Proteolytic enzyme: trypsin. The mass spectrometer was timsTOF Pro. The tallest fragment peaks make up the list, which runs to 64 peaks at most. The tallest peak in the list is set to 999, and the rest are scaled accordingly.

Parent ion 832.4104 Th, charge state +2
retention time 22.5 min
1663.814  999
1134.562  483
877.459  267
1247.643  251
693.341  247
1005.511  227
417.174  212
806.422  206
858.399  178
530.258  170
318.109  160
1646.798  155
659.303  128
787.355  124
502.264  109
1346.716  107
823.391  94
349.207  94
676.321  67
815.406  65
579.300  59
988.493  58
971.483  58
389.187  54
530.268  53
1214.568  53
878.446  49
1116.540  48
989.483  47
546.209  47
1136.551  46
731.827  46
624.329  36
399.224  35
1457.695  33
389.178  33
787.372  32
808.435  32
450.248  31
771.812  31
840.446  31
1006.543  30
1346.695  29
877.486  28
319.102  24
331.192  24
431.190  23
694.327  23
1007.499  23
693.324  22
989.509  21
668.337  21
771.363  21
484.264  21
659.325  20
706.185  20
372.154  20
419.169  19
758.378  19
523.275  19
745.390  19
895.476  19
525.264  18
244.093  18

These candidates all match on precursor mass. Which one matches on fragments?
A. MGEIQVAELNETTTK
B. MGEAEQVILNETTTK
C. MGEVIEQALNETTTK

C fits best.

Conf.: 99%
Fragment matches: int. NE at 244.093, b3 at 318.109, y3-18 at 331.192, y3 at 349.207, a4 at 389.187, int. GEVI at 399.224, b4 at 417.174, y4 at 450.248, a5 at 502.264, b5 at 530.268, y5 at 579.300, y11^2 at 624.329, b6 at 659.303, y6-17 at 676.321, y6 at 693.341, y14-17^2 at 758.378, b7 at 787.372, y7 at 806.422, b8 at 858.399, y8 at 877.459, b9 at 971.483, y9-17 at 988.493, y9 at 1005.511, y10-18 at 1116.540, y10 at 1134.562, b11 at 1214.568, y11 at 1247.643, y12 at 1346.716, precursor at 1663.814